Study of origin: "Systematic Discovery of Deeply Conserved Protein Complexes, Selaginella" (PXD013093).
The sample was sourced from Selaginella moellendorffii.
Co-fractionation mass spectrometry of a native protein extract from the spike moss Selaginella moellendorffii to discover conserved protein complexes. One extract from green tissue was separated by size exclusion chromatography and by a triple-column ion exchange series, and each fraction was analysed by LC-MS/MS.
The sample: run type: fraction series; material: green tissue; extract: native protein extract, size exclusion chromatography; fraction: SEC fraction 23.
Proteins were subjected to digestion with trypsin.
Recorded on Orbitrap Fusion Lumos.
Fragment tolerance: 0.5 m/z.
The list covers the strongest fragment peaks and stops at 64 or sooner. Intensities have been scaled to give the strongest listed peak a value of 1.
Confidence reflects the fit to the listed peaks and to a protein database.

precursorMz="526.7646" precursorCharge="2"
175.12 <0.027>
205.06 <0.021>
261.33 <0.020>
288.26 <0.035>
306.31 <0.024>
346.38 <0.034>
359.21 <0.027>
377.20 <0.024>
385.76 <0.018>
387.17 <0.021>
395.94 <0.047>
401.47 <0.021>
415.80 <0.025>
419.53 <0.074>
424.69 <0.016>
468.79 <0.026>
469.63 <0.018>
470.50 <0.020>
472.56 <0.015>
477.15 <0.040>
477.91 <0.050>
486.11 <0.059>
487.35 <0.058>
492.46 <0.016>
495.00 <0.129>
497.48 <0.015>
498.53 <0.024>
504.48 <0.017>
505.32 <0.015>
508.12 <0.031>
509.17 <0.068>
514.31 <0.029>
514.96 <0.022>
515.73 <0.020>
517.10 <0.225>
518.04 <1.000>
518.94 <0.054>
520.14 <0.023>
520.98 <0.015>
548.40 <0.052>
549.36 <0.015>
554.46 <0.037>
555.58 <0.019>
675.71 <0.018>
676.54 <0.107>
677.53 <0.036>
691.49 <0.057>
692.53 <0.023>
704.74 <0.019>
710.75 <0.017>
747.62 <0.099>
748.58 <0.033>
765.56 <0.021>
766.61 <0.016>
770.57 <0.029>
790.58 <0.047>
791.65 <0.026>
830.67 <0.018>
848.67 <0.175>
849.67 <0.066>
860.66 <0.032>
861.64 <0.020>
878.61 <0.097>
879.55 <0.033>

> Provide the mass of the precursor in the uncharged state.
1051.515 Da = 2 × (m/z − 1.00728).

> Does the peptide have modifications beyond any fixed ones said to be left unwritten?
Yes, the peptide has oxidation on M2 and oxidation on M6.

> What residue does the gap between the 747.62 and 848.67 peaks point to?
Spacing 101.05 -> threonine (T), residue mass 101.05.

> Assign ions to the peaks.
{"y3": 401.47, "y4": 548.40, "y5": 676.54, "y6": 747.62, "y7": 848.67, "b3": 306.31, "b4": 377.20, "b7": 765.56, "b8": 878.61, "b4-H2O": 359.21, "b8-H2O": 860.66, "parent-H2O²⁺": 518.04, "y4 iso1": 549.36, "y5 iso1": 677.53, "y7 iso1": 849.67, "b8 iso1": 879.55}

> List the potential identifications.
GM[+15.9949]TAQM[+15.9949]LLR (0.99)